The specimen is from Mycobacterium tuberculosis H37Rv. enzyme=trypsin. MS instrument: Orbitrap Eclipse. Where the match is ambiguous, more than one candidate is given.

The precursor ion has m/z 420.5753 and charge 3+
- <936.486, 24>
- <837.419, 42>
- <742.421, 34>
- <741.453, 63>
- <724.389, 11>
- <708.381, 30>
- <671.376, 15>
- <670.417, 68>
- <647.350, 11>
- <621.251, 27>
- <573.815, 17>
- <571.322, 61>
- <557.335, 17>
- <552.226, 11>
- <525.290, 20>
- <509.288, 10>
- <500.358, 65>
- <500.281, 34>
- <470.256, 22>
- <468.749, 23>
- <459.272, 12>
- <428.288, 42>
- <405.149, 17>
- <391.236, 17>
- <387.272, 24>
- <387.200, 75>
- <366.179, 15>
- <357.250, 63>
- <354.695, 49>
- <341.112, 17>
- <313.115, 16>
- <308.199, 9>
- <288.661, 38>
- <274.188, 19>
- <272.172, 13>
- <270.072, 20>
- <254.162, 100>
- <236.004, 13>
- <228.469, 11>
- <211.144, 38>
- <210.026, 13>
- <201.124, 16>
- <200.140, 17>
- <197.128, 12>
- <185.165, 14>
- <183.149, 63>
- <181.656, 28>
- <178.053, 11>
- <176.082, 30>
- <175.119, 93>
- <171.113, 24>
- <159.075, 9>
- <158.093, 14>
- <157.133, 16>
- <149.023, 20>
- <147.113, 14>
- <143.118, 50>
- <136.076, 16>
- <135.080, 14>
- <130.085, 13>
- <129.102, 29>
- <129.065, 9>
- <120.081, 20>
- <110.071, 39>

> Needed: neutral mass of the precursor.
Computed: 1258.704 Da. Method: (m/z − 1.00728) × 3.

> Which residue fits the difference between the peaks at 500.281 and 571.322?
Difference 71.041, in line with alanine (A) (residue mass 71.037).

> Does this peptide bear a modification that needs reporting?
No reportable modification.

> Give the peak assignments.
mz,ion
175.119,y1 +R
387.200,y3 +PD
500.281,y4 +L
571.322,y5 +A
708.381,y6 +H
354.695,y6^2
837.419,y7 +E
936.486,y8 +V
468.749,y8^2
525.290,y9^2 +I
573.815,y10^2 +P
211.144,b2 +LP
158.093,y1-NH3
671.376,b6-H2O
742.421,b7-H2O
183.149,a2
366.179,int VEH
647.350,int PIVEHA
110.071,imm H

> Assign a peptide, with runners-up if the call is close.
LPIVEHALPDR
Reliability: high, 99%
Other contenders: none found
Likely interfering peptide: VALEAPLK (2+, m/z 420.76): y1 147.113, b2 171.113, y3 357.250, y4 428.288, y6 670.417, y7 741.453